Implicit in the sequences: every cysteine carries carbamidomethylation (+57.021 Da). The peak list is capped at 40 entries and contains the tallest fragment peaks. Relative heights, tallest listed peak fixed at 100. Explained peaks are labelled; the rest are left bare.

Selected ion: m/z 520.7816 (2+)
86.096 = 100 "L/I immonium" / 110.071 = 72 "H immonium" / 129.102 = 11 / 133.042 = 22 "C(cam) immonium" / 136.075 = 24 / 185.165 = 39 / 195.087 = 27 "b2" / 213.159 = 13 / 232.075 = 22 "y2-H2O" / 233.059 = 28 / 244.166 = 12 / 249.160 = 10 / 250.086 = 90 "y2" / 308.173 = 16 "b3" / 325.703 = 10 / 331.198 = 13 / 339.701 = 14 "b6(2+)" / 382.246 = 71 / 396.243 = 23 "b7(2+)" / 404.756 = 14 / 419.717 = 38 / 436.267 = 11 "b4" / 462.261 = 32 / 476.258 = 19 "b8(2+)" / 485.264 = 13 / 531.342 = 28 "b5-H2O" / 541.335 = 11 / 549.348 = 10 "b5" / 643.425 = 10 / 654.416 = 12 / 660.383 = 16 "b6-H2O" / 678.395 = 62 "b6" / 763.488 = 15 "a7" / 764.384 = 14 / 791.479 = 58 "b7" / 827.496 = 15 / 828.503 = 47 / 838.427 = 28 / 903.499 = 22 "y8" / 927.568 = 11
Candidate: HGLKLEICA
Posterior probability: 99%
Mods: only the fixed ones | Molecular formula: C45H77N13O13S | Error: +0.2 ppm | Bonds covered: 8 of 8 | From protein: Eukaryotic porin protein (TGME49_263300, A0A125YUK0) | Protein positions: 282-290

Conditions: Organism: Toxoplasma gondii ME49. Experimental condition: strain: ME49; extract: in-gel tryptic digest. Digestion was done with trypsin. These spectra were measured on Orbitrap Eclipse.